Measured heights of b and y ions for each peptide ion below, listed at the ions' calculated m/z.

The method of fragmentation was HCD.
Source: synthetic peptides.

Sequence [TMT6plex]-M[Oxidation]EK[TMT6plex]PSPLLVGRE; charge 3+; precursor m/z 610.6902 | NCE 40
[967.5571,100%] "y9"
[870.5043,9%] "y8"
[783.4723,64%] "y7"
[727.4324,64%] "y11^2"
[686.4196,27%] "y6"
[685.9095,18%] "b8^2"
[662.9111,64%] "y10^2"
[629.3675,45%] "b7^2"
[573.3355,27%] "y5"
[524.2991,18%] "b5^2"
[460.2514,18%] "y4"
[432.2567,18%] "b3^2"
[361.1830,18%] "y3"
[304.1616,9%] "y2"
[148.0604,18%] "y1"

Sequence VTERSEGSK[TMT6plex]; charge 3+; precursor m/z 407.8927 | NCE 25
[759.3632,1%] "b7"
[736.4039,1%] "y5"
[702.3417,1%] "b6"
[561.8013,100%] "y8^2"
[520.3292,6%] "y3"
[511.2774,45%] "y7^2"
[463.3078,2%] "y2"
[446.7561,4%] "y6^2"
[376.2757,6%] "y1"
[232.1575,1%] "y2^2"
[201.1234,5%] "b2"

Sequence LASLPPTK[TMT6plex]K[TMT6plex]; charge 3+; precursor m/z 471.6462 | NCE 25
[650.4236,3%] "y8^2"
[614.9051,18%] "y7^2"
[571.3891,4%] "y6^2"
[514.8470,100%] "y5^2"
[466.3207,10%] "y4^2"
[385.2445,2%] "b4"
[376.2757,4%] "y1"
[272.1605,8%] "b3"
[185.1284,7%] "b2"

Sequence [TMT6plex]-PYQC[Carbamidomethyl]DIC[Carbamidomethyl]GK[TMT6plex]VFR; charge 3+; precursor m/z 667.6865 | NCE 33
[1006.4865,3%] "b6"
[995.5658,2%] "y6"
[913.9703,6%] "b11^2"
[893.4025,35%] "b5"
[840.4361,3%] "b10^2"
[837.9183,3%] "y11^2"
[835.5352,3%] "y5"
[790.9019,5%] "b9^2"
[778.3755,2%] "b4"
[756.3867,4%] "y10^2"
[692.3574,3%] "y9^2"
[618.3448,10%] "b3"
[612.3420,2%] "y8^2"
[554.8286,100%] "y7^2"
[498.2865,5%] "y6^2"
[490.2863,10%] "b2"
[421.2558,2%] "y3"
[418.2712,3%] "y5^2"
[322.1874,4%] "y2"
[175.1190,27%] "y1"

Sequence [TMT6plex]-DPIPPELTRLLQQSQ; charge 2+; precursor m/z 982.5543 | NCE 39
[1619.9115,20%] "y14"
[1522.8588,1%] "y13"
[1409.7747,30%] "y12"
[1312.7219,9%] "y11"
[1215.6692,2%] "y10"
[1086.6266,5%] "y9"
[991.5662,1%] "b7"
[973.5425,2%] "y8"
[878.4821,3%] "b6"
[872.4948,2%] "y7"
[801.9745,1%] "b12^2"
[705.3910,4%] "y12^2"
[624.8611,2%] "b9^2"
[555.3340,39%] "b3"
[442.2499,38%] "b2"
[362.1670,1%] "y3"
[345.1971,100%] "b1"
[234.1084,3%] "y2"
[147.0764,3%] "y1"

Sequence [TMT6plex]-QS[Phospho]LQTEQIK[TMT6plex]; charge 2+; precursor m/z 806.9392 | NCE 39
[1088.6512,10%] "y7"
[975.5672,15%] "y6"
[847.5087,26%] "y5"
[746.4610,23%] "y4"
[617.4184,31%] "y3"
[489.3598,40%] "y2"
[376.2757,100%] "y1"
[358.2288,78%] "b1"

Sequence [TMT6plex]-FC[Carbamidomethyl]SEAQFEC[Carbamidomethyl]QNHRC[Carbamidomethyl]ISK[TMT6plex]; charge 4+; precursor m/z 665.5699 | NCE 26
[952.4396,40%] "b6"
[854.4164,100%] "y11^2"
[824.3810,40%] "b5"
[780.8823,80%] "y10^2"
[753.3439,60%] "b4"
[732.9907,20%] "b15^3"
[716.3610,60%] "y9^2"
[569.9467,20%] "y11^3"

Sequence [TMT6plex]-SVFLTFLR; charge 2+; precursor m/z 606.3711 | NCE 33
[1037.6233,27%] "b7"
[924.5392,46%] "b6"
[895.5400,32%] "y7"
[796.4716,33%] "y6"
[777.4708,80%] "b5"
[676.4232,48%] "b4"
[649.4032,7%] "y5"
[563.3391,43%] "b3"
[416.2707,26%] "b2"
[317.2022,43%] "b1"
[175.1190,100%] "y1"

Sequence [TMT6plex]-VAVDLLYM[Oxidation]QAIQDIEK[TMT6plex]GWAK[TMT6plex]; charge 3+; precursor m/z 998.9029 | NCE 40
[1645.9678,3%] "y10"
[1532.8837,7%] "y9"
[1404.8251,7%] "y8"
[1289.7982,8%] "y7"
[1278.6965,4%] "b9"
[1248.6823,2%] "y17^2"
[1176.7141,11%] "y6"
[1150.6379,3%] "b8"
[1047.6715,14%] "y5"
[1003.6025,25%] "b7"
[923.0353,3%] "y12^2"
[859.0061,5%] "y11^2"
[840.5392,69%] "b6"
[823.4875,5%] "y10^2"
[766.9455,8%] "y9^2"
[727.4551,67%] "b5"
[702.9162,5%] "y8^2"
[690.4136,25%] "y4"
[645.4027,22%] "y7^2"
[633.3922,8%] "y3"
[614.3711,100%] "b4"
[588.8607,6%] "y6^2"
[524.3394,10%] "y5^2"
[499.3441,18%] "b3"
[447.3128,19%] "y2"
[400.2757,39%] "b2"
[376.2757,27%] "y1"
[329.2386,34%] "b1"

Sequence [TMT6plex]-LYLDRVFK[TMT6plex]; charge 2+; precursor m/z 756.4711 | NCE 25
[1169.6880,18%] "y7"
[1136.6665,12%] "b7"
[989.5981,6%] "b6"
[893.5406,8%] "y5"
[890.5297,8%] "b5"
[778.5137,80%] "y4"
[734.4286,100%] "b4"
[622.4125,8%] "y3"
[619.4017,4%] "b3"
[585.3477,5%] "y7^2"
[523.3442,9%] "y2"
[506.3176,7%] "b2"
[389.7605,48%] "y4^2"
[376.2757,23%] "y1"
[343.2543,20%] "b1"